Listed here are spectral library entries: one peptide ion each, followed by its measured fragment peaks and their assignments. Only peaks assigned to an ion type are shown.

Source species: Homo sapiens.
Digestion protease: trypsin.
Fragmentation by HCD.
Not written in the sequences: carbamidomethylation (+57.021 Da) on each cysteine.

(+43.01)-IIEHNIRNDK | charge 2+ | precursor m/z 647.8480
* 110.072 -> 795 (immonium H)
* 129.102 -> 1000 (a1)
* 130.087 -> 217 (y1-NH3)
* 147.113 -> 291 (y1)
* 157.097 -> 556 (b1)
* 239.115 -> 79 (int(EH-CO))
* 243.134 -> 80 (int(IE))
* 249.099 -> 99 (int(EH-H2O))
* 262.140 -> 224 (y2)
* 267.109 -> 226 (int(EH))
* 270.181 -> 360 (b2)
* 376.184 -> 100 (y3)
* 448.739 -> 703 (y7^2)
* 504.255 -> 263 (y8-H2O^2)
* 513.261 -> 360 (y8^2)
* 532.284 -> 247 (y4)
* 536.285 -> 110 (b4)
* 566.281 -> 124 (b9-NH3^2)
* 569.803 -> 617 (y9^2)
* 574.795 -> 218 (b9^2)
* 638.843 -> 141 (parent-H2O^2)
* 639.335 -> 856 (parent-NH3^2)
* 645.367 -> 198 (y5)
* 650.328 -> 109 (b5)
* 742.385 -> 107 (y6-NH3)
* 759.411 -> 699 (y6)
* 878.466 -> 89 (y7-H2O)
* 896.471 -> 714 (y7)
* 1007.498 -> 96 (y8-H2O)
* 1025.514 -> 731 (y8)
* 1138.593 -> 123 (y9)
Probability correct: 99%

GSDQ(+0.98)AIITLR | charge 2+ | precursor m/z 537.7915
* 117.066 -> 50 (a2)
* 127.050 -> 80 (b2-H2O)
* 145.061 -> 62 (b2)
* 157.133 -> 32 (int(AI-CO))
* 158.092 -> 30 (y1-NH3)
* 175.119 -> 180 (y1)
* 185.055 -> 71 (int(SD-H2O))
* 185.128 -> 36 (int(AI))
* 187.144 -> 31 (int(IT-CO))
* 199.181 -> 40 (int(II-CO))
* 201.087 -> 37 (int(Q(+0.98)A))
* 203.066 -> 47 (int(SD))
* 215.139 -> 42 (int(IT))
* 217.082 -> 72 (int(DQ(+0.98)-CO))
* 227.175 -> 24 (int(II))
* 242.077 -> 267 (b3-H2O)
* 245.076 -> 261 (int(DQ(+0.98)))
* 260.087 -> 126 (b3)
* 271.176 -> 46 (y2-NH3)
* 288.203 -> 88 (y2)
* 314.096 -> 27 (int(SDQ(+0.98)-H2O))
* 316.113 -> 178 (int(DQ(+0.98)A))
* 332.107 -> 32 (int(SDQ(+0.98)))
* 361.134 -> 36 (a4)
* 371.119 -> 94 (b4-H2O)
* 372.223 -> 54 (y3-NH3)
* 389.131 -> 57 (b4)
* 389.250 -> 388 (y3)
* 429.198 -> 24 (int(DQ(+0.98)AI))
* 432.172 -> 30 (a5)
* 442.156 -> 98 (b5-H2O)
* 460.167 -> 95 (b5)
* 485.310 -> 27 (y4-NH3)
* 502.334 -> 1000 (y4)
* 528.787 -> 27 (parent-H2O^2)
* 555.241 -> 44 (b6-H2O)
* 573.250 -> 44 (b6)
* 615.418 -> 976 (y5)
* 686.455 -> 840 (y6)
* 797.486 -> 61 (y7-H2O)
* 815.497 -> 248 (y7)
* 930.525 -> 183 (y8)
Probability correct: 99%

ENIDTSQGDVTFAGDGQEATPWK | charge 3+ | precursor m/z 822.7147
* 120.082 -> 588 (immonium F)
* 129.104 -> 79 (y1-H2O)
* 147.114 -> 85 (y1)
* 219.115 -> 34 (int(FA))
* 221.130 -> 118 (int(TF-CO))
* 244.094 -> 194 (b2)
* 249.125 -> 57 (int(TF))
* 256.146 -> 116 (int(PW-CO))
* 284.143 -> 223 (int(PW))
* 333.194 -> 124 (y2)
* 339.167 -> 34 (b3-H2O)
* 430.248 -> 1000 (y3)
* 531.297 -> 321 (y4)
* 571.758 -> 119 (y11-NH3^2)
* 602.334 -> 153 (y5)
* 731.381 -> 186 (y6)
* 770.332 -> 38 (b7-H2O)
* 859.435 -> 41 (y7)
* 916.460 -> 349 (y8)
* 942.392 -> 92 (b9-H2O)
* 1013.484 -> 36 (y9-H2O)
* 1031.485 -> 127 (y9)
* 1041.462 -> 48 (b10-H2O)
* 1071.483 -> 42 (y10-NH3)
* 1088.508 -> 755 (y10)
* 1142.512 -> 180 (b11-H2O)
* 1159.550 -> 312 (y11)
* 1160.538 -> 197 (y22-NH3^2)
* 1306.620 -> 77 (y12)
* 1307.617 -> 95 (y12 13C)
Probability correct: 99%